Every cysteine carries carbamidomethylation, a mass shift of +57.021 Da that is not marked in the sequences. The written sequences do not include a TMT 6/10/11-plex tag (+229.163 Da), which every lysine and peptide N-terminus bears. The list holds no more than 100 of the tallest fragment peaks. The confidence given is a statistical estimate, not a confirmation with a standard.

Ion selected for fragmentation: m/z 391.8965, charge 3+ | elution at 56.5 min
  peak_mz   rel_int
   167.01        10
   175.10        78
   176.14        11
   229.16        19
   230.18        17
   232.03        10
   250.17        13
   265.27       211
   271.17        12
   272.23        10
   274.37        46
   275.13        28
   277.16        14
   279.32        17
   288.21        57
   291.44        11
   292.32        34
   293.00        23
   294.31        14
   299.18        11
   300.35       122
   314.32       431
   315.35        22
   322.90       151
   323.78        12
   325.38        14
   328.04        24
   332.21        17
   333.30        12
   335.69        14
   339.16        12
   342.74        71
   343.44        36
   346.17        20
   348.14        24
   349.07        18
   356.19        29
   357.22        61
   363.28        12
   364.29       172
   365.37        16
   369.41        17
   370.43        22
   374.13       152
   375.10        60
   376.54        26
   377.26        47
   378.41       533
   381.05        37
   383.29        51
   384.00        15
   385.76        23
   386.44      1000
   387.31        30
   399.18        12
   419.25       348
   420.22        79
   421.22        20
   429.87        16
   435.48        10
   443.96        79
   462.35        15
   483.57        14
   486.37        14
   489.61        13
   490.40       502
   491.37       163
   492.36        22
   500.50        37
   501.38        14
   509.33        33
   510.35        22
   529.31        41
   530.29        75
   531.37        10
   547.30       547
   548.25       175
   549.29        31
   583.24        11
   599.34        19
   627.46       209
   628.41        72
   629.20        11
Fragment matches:
175.10,y1
288.21,y2
419.25,y3
547.30,y4
342.74,y5(2+)
377.26,b1
490.40,b2
627.46,b3
314.32,b3(2+)
378.41,b4(2+)
420.22,y3+i
491.37,b2+i
548.25,y4+i
628.41,b3+i
Proposed peptide: FLHQMIR
Assignment confidence: confident, 99%
PTMs: only the fixed ones
Calculated monoisotopic mass: 1172.6691 Da
Matched intensity: 50%
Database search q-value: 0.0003
Source protein: WASH complex subunit 5 (WASHC5, Q12768)
Position in protein: 530-536
Stretches of unproven order: none

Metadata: Sample organism: Homo sapiens. Sample details: fraction: 2. The digestion used trypsin. Spectra were recorded on Orbitrap Fusion Lumos using CID fragmentation. Fragments were measured at unit resolution, so match them within 0.5 m/z.